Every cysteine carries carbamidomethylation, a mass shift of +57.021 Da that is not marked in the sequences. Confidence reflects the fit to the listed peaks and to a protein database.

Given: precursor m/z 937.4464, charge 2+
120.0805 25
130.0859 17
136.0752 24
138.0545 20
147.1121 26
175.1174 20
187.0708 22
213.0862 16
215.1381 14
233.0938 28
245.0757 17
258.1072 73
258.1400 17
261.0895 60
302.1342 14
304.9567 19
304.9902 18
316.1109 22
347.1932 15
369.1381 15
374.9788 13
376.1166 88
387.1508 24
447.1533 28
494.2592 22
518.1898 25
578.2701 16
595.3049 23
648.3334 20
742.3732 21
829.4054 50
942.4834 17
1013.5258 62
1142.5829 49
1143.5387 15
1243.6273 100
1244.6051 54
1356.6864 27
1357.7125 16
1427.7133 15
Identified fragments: y1 at 147.11, y3 at 347.19, y4 at 494.26, y5 at 595.30, y6 at 742.37, y7 at 829.41, y8 at 942.48, y9 at 1013.53, y11 at 1243.63, y12 at 1356.69, b2 at 261.09, b3 at 376.12, b4 at 447.15, b5 at 518.19, y1-NH3 at 130.09, y2-H2O at 258.14, a2 at 233.09, internal DA at 187.07, internal LT at 215.14, internal ED at 245.08, internal DAA at 258.11, internal TEA at 302.13, internal EDA at 316.11, internal EDAA at 387.15, imm F at 120.08
Putative peptide: MEDAALTEALSFTFAEK
Conf.: almost certain, 99%
PTMs: none | Molecular formula: C83H128N18O29S | Theoretical neutral mass: 1872.8815 Da | Backbone bonds with an ion: 13 of 16 | Protein: Vacuolar protein sorting 13D (Vps13d, B1ART2) | Position in protein: 1262-1278 | Organism: Mus musculus

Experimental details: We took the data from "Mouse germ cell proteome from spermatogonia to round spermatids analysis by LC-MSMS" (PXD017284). The origin of the sample is Mus musculus. The sample: material: male germ cells; fraction: fraction 2. Digestion: trypsin. Tandem mass spectra were obtained on Q Exactive HF by means of HCD fragmentation.